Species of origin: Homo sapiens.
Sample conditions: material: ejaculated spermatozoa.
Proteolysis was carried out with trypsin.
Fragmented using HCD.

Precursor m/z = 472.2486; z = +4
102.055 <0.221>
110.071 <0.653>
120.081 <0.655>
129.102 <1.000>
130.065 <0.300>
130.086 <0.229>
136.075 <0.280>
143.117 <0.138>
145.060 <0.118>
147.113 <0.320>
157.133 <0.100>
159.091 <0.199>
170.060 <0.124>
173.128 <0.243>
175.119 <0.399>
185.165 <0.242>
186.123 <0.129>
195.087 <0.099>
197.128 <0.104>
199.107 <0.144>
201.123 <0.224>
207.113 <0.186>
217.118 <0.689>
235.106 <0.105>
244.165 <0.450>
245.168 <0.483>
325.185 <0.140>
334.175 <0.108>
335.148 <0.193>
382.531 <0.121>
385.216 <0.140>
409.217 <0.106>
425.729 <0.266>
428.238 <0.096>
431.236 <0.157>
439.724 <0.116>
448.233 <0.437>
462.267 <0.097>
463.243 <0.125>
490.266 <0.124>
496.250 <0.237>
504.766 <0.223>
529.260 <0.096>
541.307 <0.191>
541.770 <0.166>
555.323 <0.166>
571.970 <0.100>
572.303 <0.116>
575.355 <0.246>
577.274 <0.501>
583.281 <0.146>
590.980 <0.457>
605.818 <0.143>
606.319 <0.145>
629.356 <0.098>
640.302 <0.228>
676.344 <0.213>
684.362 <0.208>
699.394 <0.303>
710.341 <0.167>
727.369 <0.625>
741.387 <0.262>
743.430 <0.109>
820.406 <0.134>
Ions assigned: 175.119 y1 +R, 335.148 y2 +C[Carbamidomethyl], 448.233 y3 +L, 577.274 y4 +E, 676.344 y5 +V, 431.236 y7^2 +GK, 504.766 y8^2 +F, 382.531 y9^3 +H, 385.216 b3 +IRD, 555.323 b5 +LG, 684.362 b6 +E, 741.387 b7 +G, 439.724 b8^2 +H, 541.770 b10^2 +FG, 605.818 b11^2 +K, 496.250 y8-17^2, 334.175 b6-17^2, 102.055 imm. E, 110.071 imm. H, 120.081 imm. F, 606.319 b11^2 M+1
Peptide matches:
  IRDLGEGHFGKVELC[Carbamidomethyl]R, 99%
Molecular formula: C81H132N26O24S; Calculated mass: 1884.9629 Da; Precursor error: +1.3 ppm; Bonds covered: 12 of 15; Protein: Tyrosine-protein kinase JAK1 (JAK1, P23458); Location: 878-893